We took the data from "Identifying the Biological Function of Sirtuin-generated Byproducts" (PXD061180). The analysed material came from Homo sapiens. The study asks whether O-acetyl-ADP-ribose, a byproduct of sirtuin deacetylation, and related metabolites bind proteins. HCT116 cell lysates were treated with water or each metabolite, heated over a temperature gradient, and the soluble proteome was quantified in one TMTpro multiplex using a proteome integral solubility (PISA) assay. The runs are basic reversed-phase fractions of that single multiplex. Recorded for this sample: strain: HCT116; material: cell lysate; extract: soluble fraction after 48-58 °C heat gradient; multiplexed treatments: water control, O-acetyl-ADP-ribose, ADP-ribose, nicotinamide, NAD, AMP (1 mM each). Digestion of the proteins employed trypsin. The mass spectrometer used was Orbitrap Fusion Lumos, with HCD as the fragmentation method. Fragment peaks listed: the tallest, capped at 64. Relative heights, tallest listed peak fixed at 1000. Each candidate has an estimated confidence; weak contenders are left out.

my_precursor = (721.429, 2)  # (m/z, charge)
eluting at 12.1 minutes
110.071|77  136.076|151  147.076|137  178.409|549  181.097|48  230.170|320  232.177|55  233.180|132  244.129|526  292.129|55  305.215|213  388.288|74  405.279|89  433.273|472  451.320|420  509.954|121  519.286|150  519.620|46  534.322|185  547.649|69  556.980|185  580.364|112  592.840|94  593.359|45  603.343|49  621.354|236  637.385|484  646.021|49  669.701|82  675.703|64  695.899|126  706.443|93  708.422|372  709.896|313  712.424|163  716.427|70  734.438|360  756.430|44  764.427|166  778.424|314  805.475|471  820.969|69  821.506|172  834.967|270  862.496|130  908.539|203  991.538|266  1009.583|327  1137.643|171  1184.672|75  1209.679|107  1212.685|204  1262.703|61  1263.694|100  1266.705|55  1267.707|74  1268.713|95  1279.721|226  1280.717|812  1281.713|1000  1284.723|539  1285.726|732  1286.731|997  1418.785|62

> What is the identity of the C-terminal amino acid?
K, that is, lysine.

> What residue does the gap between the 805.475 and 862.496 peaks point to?
A gap of 57.021 fits glycine (G), residue mass 57.021.

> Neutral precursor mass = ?
With 1.00728 as the proton mass, (m/z − 1.00728) × 2 = 1440.843 Da.

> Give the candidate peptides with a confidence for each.
[TMTpro]-QTSLAGEK[TMTpro] - 0.90

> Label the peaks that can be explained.
- 305.215: tag ion
- 405.279: a1
- 433.273: b1
- 451.320: y1
- 534.322: b2
- 580.364: y2
- 593.359: a3
- 603.343: b3-H2O
- 621.354: b3
- 637.385: y3
- 706.443: a4
- 708.422: y4
- 712.424: precursor-H2O++
- 716.427: b4-H2O
- 734.438: b4
- 805.475: b5
- 821.506: y5
- 862.496: b6
- 908.539: y6
- 991.538: b7
- 1009.583: y7